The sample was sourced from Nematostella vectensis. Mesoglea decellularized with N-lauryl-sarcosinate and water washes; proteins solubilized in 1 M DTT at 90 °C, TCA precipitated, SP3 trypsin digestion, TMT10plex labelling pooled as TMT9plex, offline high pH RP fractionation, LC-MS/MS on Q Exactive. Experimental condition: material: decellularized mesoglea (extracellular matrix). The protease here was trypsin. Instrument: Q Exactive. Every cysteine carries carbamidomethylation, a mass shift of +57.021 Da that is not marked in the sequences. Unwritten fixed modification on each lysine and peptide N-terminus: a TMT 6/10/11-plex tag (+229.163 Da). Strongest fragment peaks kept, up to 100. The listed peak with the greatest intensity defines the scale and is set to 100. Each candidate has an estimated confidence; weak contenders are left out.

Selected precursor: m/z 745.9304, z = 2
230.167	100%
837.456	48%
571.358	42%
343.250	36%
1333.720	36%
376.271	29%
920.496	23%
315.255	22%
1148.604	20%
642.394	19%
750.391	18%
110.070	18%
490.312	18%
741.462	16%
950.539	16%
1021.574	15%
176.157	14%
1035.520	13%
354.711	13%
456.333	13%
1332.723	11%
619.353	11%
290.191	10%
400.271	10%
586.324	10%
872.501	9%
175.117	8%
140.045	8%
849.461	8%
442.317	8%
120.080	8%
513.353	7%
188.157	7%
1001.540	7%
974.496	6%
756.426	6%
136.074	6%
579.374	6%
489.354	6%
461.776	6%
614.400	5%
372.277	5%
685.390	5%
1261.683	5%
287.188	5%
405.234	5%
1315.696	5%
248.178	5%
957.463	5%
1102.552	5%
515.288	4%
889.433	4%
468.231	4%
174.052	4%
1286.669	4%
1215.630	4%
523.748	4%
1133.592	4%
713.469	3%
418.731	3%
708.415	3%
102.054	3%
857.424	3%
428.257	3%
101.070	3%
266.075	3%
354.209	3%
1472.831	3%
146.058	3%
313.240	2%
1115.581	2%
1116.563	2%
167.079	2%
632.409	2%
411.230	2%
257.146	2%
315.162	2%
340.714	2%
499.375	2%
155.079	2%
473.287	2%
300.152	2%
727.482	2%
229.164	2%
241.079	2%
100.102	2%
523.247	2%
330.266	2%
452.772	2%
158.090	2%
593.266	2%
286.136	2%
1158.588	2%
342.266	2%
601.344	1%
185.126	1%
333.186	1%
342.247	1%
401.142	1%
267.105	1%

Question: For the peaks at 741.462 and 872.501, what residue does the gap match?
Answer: gap=131.039; residue=methionine (M); residue mass=131.040

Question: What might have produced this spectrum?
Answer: {"ILDAVMENK": "firm"}

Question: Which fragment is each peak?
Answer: immonium E = 102.054, tag ion = 230.167, int. DAV = 286.136, int. LDA = 300.152, a1 = 315.255, b1 = 343.250, y1 = 376.271, b2 = 456.333, y2-NH3 = 473.287, y2 = 490.312, b3 = 571.358, y3-H2O = 601.344, a4 = 614.400, y3 = 619.353, b4 = 642.394, a5 = 713.469, b5 = 741.462, y4 = 750.391, y5 = 849.461, b6 = 872.501, y6 = 920.496, b7 = 1001.540, y7 = 1035.520, b8 = 1115.581, y8 = 1148.604